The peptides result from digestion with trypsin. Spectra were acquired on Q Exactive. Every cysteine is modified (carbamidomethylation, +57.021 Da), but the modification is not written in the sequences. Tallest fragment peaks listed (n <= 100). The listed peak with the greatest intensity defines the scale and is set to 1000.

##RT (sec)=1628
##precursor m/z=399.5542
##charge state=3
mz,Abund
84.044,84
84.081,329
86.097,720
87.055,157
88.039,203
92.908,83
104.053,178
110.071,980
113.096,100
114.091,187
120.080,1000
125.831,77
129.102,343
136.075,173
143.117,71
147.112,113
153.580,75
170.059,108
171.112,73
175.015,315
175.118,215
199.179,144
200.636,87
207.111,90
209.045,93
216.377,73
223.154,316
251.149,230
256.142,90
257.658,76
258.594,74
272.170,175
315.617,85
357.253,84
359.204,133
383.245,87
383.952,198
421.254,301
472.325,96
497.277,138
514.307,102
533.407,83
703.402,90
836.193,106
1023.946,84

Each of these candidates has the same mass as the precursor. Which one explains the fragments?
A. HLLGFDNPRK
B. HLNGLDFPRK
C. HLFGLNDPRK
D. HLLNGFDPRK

HLLGFDNPRK, listed as A. Per candidate, the matched b and y ions number 6 for A, 3 for B, 3 for C and 3 for D.

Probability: 99%
Fragment matches:
84.081,immonium K-NH3
86.097,immonium L/I
87.055,immonium N
88.039,immonium D
110.071,immonium H
120.080,immonium F
129.102,y1-H2O
143.117,internal LG-CO
147.112,y1
171.112,internal LG
200.636,y3 2+
223.154,a2
251.149,b2
257.658,y4 2+
421.254,b4
497.277,y4-NH3
514.307,y4